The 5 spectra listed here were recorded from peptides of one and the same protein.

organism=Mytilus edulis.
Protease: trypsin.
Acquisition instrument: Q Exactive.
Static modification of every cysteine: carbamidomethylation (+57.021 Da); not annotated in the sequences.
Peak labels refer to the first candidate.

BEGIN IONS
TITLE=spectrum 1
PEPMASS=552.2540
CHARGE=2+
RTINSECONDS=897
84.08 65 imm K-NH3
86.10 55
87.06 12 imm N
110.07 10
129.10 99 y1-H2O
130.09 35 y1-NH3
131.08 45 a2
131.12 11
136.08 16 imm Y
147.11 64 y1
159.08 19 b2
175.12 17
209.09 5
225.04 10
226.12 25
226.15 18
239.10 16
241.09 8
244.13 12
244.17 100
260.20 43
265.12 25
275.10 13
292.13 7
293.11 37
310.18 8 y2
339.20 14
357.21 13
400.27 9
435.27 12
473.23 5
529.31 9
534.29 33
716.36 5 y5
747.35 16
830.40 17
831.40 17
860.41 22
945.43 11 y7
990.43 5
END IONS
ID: SANDDKYYK
P(correct): 99%

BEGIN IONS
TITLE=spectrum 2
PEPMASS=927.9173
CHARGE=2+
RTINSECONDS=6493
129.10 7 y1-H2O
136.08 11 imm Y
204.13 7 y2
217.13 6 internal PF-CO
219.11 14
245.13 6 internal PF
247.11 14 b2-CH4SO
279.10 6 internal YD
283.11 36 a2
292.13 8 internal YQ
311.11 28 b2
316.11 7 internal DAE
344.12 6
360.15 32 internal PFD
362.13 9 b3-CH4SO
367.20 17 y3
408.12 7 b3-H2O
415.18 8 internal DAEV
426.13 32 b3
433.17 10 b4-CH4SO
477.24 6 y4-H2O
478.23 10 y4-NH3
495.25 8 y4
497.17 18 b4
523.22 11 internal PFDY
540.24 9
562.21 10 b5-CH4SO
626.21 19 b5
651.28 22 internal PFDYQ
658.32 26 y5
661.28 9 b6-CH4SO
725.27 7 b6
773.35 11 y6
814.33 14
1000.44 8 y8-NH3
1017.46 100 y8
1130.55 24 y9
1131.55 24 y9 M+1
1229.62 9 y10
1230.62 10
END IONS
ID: M(+15.99)YDAEVIPFDYQYGK
P(correct): 99%

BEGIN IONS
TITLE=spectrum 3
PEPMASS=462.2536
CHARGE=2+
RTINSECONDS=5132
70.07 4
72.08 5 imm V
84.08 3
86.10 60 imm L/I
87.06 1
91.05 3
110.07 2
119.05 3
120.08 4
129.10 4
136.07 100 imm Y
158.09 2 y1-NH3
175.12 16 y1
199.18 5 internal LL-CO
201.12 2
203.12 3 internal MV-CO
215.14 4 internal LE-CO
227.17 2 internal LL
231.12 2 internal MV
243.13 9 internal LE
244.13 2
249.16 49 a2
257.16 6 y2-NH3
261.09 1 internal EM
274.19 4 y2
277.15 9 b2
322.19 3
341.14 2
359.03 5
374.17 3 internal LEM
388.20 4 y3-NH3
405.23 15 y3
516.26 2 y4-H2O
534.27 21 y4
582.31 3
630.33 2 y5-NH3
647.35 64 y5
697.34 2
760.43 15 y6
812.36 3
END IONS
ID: YLLEMVR
P(correct): 99%

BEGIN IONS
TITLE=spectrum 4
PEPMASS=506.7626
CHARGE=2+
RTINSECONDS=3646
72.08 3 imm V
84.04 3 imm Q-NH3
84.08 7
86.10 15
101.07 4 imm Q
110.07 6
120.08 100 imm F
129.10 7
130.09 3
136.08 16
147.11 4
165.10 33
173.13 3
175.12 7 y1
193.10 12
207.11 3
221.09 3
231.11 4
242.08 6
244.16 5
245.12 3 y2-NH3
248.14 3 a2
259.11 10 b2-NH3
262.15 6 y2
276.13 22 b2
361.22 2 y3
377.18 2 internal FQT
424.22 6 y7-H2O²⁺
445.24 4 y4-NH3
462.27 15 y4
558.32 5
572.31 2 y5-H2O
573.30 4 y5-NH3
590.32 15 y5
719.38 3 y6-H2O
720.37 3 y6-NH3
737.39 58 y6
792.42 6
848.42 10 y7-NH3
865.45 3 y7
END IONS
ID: FQFQTVSR
P(correct): 99%

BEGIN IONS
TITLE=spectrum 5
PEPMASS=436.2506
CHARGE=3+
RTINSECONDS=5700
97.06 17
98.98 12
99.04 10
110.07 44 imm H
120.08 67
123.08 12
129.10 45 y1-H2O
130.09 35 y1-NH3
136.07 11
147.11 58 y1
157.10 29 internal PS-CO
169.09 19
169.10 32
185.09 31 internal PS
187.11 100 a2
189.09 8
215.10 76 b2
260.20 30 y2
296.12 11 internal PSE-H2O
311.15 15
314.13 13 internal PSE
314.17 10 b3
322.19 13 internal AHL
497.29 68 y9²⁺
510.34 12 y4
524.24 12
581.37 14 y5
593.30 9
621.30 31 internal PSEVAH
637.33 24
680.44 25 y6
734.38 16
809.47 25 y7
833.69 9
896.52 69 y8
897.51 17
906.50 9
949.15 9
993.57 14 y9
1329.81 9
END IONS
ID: VDVPSEVAHLIK
P(correct): 99%

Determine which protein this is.
Vitellogenin (MEDL_8662, A0A8S3QDI8).